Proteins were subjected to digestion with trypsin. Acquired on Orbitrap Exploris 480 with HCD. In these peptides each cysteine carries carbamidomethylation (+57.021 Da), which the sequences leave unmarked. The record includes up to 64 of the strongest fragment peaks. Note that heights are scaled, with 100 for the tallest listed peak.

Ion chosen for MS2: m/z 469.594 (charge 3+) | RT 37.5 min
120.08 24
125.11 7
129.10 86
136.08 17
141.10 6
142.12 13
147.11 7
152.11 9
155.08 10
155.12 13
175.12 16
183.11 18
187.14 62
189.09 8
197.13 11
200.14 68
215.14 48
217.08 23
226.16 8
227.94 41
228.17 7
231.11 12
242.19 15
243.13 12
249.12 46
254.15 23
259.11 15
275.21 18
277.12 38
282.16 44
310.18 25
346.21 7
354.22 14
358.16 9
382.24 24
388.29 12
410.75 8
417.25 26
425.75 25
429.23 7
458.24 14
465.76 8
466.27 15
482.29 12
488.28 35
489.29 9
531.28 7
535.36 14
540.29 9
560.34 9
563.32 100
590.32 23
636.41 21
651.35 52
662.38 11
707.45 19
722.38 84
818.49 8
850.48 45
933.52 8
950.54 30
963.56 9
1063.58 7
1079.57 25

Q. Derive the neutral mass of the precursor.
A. (m/z − 1.00728) × 3 = 1405.760 Da.

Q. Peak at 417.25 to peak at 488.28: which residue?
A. The gap comes to 71.03. The residue that fits is alanine (A), residue mass 71.04.

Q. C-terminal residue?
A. R, arginine.

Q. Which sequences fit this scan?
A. NLSEIKAYALER
Estimated confidence: near certain

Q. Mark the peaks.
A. Y immonium at 136.08 | y1 at 175.12 | a2 at 200.14 | y3 at 417.25 | y7²⁺ at 425.75 | y8²⁺ at 482.29 | y4 at 488.28 | y10²⁺ at 590.32 | y5 at 651.35 | y6 at 722.38 | y7 at 850.48 | y8 at 963.56